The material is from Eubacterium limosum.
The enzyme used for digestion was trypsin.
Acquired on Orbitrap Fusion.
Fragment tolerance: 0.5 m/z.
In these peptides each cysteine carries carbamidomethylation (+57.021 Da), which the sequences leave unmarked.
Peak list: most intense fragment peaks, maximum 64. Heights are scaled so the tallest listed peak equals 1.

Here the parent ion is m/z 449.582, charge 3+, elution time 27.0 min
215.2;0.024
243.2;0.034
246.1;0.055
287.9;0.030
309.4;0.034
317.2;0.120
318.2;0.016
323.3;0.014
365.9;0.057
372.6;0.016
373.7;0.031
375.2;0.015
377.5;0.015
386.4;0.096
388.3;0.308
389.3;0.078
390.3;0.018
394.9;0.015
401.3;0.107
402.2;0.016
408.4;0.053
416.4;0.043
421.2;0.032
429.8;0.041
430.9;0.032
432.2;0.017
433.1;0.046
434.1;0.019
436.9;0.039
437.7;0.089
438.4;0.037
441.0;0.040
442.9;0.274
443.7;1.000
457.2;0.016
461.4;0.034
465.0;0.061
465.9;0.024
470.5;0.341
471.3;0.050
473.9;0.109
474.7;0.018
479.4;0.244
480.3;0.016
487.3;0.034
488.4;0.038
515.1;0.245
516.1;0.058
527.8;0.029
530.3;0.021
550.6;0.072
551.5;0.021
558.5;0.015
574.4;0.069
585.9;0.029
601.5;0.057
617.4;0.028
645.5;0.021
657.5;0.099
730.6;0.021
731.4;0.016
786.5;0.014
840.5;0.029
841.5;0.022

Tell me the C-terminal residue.
Arginine [R].

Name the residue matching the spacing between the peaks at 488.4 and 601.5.
Gap 113.1: leucine or isoleucine (L/I), residue mass 113.1.

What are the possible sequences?
KVFLLETDPER
Probability correct: 0.95

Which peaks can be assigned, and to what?
p-H2O^3 443.7, b4-H2O 470.5, b8^2 473.9, y3 401.3, b5 601.5, b7^2 416.4, b4 488.4, y5^2 309.4, y6^2 373.7, y5 617.4, b6 730.6, y3+i 402.2

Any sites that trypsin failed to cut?
Missed sites: 1, after K1.

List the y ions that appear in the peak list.
y3, y5 and y6.

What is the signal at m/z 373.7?
m/z 373.7 is labelled y6^2, which refers to the last 6 residues (ETDPER), charge 2+.

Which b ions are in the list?
b4, b5, b6, b7 and b8.